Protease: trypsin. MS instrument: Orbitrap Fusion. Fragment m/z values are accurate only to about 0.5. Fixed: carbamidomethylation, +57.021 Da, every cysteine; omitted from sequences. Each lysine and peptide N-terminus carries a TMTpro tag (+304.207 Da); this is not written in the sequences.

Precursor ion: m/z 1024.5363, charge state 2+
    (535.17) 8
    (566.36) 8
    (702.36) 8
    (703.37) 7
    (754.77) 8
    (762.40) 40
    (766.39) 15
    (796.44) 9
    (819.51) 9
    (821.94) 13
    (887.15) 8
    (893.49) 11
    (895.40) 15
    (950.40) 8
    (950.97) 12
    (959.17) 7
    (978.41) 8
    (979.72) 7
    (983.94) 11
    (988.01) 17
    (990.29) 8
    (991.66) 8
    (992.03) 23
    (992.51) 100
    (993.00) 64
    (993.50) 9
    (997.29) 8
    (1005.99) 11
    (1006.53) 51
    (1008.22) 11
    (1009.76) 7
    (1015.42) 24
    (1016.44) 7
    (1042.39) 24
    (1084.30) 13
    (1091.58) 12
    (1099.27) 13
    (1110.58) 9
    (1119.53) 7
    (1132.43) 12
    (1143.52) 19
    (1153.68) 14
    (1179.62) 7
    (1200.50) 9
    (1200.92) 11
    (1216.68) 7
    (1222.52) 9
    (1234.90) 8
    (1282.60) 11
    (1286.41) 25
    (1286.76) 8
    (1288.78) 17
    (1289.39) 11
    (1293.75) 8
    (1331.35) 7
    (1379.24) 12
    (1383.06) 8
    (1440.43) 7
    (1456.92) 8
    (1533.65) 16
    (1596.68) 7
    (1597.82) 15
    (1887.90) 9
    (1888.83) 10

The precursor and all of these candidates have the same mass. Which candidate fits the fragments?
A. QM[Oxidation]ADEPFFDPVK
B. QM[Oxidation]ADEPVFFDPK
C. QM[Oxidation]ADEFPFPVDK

(C)

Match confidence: 99%
Marked peaks: {"y6": 1006.53, "y4": 762.40, "b8": 1286.41, "prec-H2O^2+": 1015.42, "b6": 1042.39, "b11 or y11-H2O": 1597.82, "b5": 895.40, "b4": 766.39, "y7": 1153.68, "y8": 1282.60, "y2": 566.36}